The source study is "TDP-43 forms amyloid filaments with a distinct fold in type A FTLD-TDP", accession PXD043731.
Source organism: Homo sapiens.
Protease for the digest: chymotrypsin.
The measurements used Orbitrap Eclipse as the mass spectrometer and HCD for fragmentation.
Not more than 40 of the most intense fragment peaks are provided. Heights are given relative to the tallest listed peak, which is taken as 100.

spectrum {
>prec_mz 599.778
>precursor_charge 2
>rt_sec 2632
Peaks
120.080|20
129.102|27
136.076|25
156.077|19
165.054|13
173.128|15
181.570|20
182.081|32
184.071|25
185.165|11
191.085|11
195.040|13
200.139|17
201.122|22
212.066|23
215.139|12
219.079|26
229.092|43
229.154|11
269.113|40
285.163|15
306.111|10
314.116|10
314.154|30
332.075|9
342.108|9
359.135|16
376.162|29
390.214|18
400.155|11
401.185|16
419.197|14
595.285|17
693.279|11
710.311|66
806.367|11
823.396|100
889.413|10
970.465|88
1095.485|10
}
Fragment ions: 182.081 y(1) | 595.285 y(4) | 710.311 y(5) | 823.396 y(6) | 970.465 y(7) | 229.092 b(2) | 376.162 b(3) | 889.413 b(7) | 693.279 y(5)-NH3 | 806.367 y(6)-NH3 | 212.066 b(2)-NH3 | 359.135 b(3)-NH3 | 120.080 immonium F | 136.076 immonium Y
Candidates, best first:
  NNFLDREQY | secure
Modifications: none; Monoisotopic mass: 1197.5415 Da; Share of listed intensity explained: 53%; Backbone bonds with an ion: 6 of 8; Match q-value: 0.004; Source protein: Desmoglein-1 (DSG1, Q02413); Precursor neutral mass: 1197.541 Da; Cleavage: one end was not made by the enzyme; Order taken from the database: R6-E7